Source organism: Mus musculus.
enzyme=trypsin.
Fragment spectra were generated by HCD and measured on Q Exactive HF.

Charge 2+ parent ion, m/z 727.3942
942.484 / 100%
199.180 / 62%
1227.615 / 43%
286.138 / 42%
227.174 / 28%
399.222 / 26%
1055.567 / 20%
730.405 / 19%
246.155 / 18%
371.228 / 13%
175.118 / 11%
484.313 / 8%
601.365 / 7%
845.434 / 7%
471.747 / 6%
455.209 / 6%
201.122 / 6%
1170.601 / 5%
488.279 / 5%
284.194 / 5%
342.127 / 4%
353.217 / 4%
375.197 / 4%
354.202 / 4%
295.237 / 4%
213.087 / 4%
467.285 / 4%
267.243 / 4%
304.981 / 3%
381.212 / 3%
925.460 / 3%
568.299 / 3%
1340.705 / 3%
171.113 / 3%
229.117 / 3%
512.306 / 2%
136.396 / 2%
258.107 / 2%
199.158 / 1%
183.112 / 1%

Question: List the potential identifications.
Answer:
1. LLGDLPDELLEAR (confidence 99%)

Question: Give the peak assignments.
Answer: {"171.113": "int LG", "175.118": "y1", "199.180": "a2", "201.122": "int DL-28", "213.087": "int PD", "227.174": "b2", "229.117": "int DL", "246.155": "y2", "284.194": "b3", "286.138": "int LGD", "342.127": "int PDE", "371.228": "a4", "375.197": "y3", "381.212": "b4-18", "399.222": "b4", "455.209": "int LPDE", "471.747": "y8^2", "484.313": "a5", "488.279": "y4", "512.306": "b5", "568.299": "int PDELL", "601.365": "y5", "730.405": "y6", "845.434": "y7", "925.460": "y8-17", "942.484": "y8", "1055.567": "y9", "1170.601": "y10", "1227.615": "y11", "1340.705": "y12"}

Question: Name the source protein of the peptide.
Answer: Telomere length regulation protein TEL2 homolog (Telo2, Q9DC40), residues 787 to 799.

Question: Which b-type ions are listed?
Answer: b2, b3, b4 and b5.

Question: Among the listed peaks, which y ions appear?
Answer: y1, y2, y3, y4, y5, y6, y7, y8, y9, y10, y11 and y12.

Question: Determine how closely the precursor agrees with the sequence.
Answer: -5.9 ppm, based on a calculated m/z of 727.3985.